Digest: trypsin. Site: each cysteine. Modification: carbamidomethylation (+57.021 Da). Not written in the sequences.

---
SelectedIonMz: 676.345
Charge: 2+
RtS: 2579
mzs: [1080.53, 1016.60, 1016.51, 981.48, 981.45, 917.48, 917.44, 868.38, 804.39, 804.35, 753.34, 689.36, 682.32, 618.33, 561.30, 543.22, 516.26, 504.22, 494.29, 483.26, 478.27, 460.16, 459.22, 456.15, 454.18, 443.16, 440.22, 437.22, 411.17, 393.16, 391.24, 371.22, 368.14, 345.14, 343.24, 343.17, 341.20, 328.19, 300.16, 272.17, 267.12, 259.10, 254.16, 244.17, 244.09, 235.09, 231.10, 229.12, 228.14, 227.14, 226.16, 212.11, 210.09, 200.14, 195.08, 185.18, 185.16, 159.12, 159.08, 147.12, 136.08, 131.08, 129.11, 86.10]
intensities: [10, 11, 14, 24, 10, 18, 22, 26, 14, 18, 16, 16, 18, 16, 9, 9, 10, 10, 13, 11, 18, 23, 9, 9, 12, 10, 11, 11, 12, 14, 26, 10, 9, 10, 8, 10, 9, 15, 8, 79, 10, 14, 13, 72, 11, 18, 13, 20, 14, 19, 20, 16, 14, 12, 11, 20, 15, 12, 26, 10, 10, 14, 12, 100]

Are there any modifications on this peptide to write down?
The answer is yes: oxidation on M9.

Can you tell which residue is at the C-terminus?
That is lysine (K).

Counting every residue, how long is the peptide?
It has 13 residues.

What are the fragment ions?
a(2): 131.08
y(1): 147.12
b(2): 159.08
y(2)-18: 226.16
y(2)-17: 227.14
int DAG: 244.09
y(2): 244.17
b(3)-18: 254.16
b(3): 272.17
int IDA: 300.16
int VID: 328.19
a(4): 343.24
b(4): 371.22
y(3): 391.24
y(4): 478.27
y(5)-64: 561.30
y(6)-64: 618.33
y(6): 682.32
y(7)-64: 689.36
y(7): 753.34
y(8)-64: 804.39
y(8): 868.38
y(9)-64: 917.48
y(9): 981.48
y(10): 1080.53

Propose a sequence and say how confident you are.
SAIVIDAGM[+15.9949]SFPK
Confidence: near certain, 99%
Alternative assignments: none found

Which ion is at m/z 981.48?
It is y(9) at m/z 981.48: the last 9 residues (IDAGMSFPK), charge 1+.

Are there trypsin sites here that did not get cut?
No, none.

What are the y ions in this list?
y1, y2, y3, y4, y6, y7, y8, y9 and y10.